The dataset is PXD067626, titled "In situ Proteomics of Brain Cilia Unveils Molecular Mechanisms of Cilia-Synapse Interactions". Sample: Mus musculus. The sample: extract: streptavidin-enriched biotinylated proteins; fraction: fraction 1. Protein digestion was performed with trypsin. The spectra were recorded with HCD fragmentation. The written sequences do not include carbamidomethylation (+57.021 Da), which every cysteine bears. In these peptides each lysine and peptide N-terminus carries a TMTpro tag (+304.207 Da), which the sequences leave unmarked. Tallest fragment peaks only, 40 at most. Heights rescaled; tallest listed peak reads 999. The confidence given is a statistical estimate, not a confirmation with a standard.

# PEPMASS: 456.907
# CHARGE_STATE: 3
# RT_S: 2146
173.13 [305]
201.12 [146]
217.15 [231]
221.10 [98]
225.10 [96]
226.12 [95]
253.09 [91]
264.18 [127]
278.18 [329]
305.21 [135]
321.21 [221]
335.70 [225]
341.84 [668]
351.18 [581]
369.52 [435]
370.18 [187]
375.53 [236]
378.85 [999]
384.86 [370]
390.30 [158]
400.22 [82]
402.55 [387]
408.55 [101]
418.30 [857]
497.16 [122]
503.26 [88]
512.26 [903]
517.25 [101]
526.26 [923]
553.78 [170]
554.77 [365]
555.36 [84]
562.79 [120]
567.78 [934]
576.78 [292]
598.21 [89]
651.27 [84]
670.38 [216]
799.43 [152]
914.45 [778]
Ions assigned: 217.15 y2, 418.30 b1, 555.36 b2, 278.18 b2^2, 670.38 b3, 335.70 b3^2, 799.43 b4, 400.22 b4^2, 914.45 b5, 526.26 b6^2, 576.78 b7^2, 517.25 b6-H2O^2, 567.78 b7-H2O^2, 390.30 a1, 173.13 internal-TV-CO, 201.12 internal-TV, 225.10 internal-HD-CO, 253.09 internal-HD, 497.16 internal-HDED, 305.21 tag ion
Match: LHDEDHTVV, 99%
Modifications: only the fixed ones
Intensity explained: 50%
Cleavages seen: 7 of 8
Protein: Propionyl-CoA carboxylase alpha chain, mitochondrial (Pcca, Q91ZA3)
Location: 561-569